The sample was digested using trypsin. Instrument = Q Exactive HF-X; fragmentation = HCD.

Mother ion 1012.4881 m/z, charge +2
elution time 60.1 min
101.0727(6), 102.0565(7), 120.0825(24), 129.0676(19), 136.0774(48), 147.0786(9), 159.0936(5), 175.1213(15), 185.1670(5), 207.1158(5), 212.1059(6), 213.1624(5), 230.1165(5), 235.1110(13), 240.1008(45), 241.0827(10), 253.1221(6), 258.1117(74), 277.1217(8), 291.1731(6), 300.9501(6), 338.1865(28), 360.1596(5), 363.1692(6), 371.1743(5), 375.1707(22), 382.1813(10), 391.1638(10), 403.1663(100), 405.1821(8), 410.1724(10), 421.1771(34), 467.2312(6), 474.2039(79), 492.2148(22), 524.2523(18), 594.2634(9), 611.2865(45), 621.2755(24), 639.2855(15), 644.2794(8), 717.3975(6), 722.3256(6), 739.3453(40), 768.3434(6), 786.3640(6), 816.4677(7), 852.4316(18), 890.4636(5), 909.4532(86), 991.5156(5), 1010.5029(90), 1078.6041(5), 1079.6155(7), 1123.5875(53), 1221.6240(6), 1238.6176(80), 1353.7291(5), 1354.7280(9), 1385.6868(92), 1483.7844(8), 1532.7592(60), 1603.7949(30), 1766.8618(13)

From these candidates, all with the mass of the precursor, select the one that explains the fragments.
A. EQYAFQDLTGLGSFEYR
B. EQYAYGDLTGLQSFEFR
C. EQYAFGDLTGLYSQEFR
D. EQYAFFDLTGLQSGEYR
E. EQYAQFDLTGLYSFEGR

Answer: D
Matched b and y ions: 11 for A, 7 for B, 9 for C, 19 for D and 7 for E.

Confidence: confident, 99%
Fragment matches:
403.1663,b3-H2O+
1385.6868,y12+
1010.5029,y9+
909.4532,y8+
1238.6176,y11+
474.2039,b4-H2O+
258.1117,b2+
1532.7592,y13+
1123.5875,y10+
136.0774,imm. Y
611.2865,y5+
240.1008,b2-H2O+
739.3453,y6+
421.1771,b3+
1603.7949,y14+
338.1865,y2+
621.2755,b5-H2O+
120.0825,imm. F
492.2148,b4+
524.2523,y4+
852.4316,y7+
639.2855,b5+
175.1213,y1+
235.1110,internal YA
1766.8618,y15+
382.1813,internal YAF
241.0827,b2-NH3+
594.2634,y5-NH3+
102.0565,a1+
101.0727,imm. Q
722.3256,y6-NH3+
768.3434,b6-H2O+
467.2312,y3+
363.1692,internal QYA
230.1165,a2+
207.1158,internal YA-CO
Likely interfering peptide: AIQNLEFQYVVATDLAAR, charge 2, m/z 1011.55; its peaks: y7+ 717.3975, y8+ 816.4677, y10+ 1078.6041, y12+ 1353.7291